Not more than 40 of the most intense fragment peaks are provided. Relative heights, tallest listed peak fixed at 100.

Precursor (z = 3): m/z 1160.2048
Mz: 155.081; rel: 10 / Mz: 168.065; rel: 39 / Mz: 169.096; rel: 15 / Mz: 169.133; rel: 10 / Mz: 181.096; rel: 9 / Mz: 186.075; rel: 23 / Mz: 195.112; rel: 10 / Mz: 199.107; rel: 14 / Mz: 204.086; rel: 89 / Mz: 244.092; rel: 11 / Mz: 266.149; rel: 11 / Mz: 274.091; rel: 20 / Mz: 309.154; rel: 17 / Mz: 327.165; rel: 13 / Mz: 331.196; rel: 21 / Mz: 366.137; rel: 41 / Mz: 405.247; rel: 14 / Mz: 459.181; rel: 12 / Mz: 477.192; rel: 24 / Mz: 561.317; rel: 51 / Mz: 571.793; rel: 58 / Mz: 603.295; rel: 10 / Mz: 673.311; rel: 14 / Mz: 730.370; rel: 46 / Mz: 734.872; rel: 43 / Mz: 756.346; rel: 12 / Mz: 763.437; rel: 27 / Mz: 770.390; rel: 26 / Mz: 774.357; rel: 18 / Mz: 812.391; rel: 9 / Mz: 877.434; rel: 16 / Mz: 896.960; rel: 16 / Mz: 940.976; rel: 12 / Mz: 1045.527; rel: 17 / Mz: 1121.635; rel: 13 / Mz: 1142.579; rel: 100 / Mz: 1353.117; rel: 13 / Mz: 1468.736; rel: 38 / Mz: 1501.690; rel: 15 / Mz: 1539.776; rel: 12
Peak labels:
* 331.196 = y3
* 730.370 = y7
* 877.434 = y8
* 1045.527 = y10
* 1142.579 = y11
* 571.793 = y11^2+
* 1468.736 = y14
* 734.872 = y14^2+
* 1539.776 = y15
* 770.390 = y15^2+
* 896.960 = y18^2+
* 1353.117 = y25^2+
* 1501.690 = y28^2+
* 477.192 = b5
* 673.311 = b7
* 774.357 = b8
* 244.092 = b3-H2O
* 459.181 = b5-H2O
* 756.346 = b8-H2O
* 155.081 = int PG
* 169.096 = int AP
* 181.096 = int TP-H2O
* 195.112 = int PP
* 199.107 = int TP
* 266.149 = int PPA
* 309.154 = int PTQ-H2O
* 327.165 = int PTQ
First choice: SSSSQPVTPVS(+79.97)PVWS(+79.97)PGVAPTQPPAFPTSNPSK
Estimated confidence: favoured, 80%
Runners-up: n/a

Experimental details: The proteins were cleaved with trypsin. Fragmented by HCD.